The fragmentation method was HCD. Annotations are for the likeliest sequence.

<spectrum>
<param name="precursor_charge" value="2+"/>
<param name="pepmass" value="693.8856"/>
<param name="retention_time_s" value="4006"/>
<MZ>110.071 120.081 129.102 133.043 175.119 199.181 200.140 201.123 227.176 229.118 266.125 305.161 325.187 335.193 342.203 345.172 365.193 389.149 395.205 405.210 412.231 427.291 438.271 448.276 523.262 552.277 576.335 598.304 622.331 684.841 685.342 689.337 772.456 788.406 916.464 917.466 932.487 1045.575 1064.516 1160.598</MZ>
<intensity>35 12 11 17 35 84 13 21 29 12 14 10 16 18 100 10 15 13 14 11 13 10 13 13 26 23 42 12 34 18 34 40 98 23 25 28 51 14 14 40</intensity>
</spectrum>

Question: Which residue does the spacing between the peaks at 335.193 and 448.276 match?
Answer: The spacing of 113.083 matches leucine or isoleucine (L/I), whose residue mass is 113.084.

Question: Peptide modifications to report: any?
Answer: Yes. Mods: carbamidomethylation on C5.

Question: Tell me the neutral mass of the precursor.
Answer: The calculation (m/z − 1.00728) × 2 returns 1385.757 Da.

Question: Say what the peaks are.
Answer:
y3 +TSK	335.193
y4 +L	448.276
y6 +GA	576.335
y8 +PV	772.456
y9 +C[+57.0215]	932.487
y10 +I	1045.575
y11 +D	1160.598
b2 +II	227.176
b3 +D	342.203
y1-H2O	129.102
a2	199.181
ID-CO internal	201.123
ID internal	229.118
PVGA internal	325.187
DIC[+57.0215] internal	389.149
PVGAL internal	438.271
imm C(cam)	133.043

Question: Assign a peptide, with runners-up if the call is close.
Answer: IIDIC[+57.0215]PVGALTSK - 99%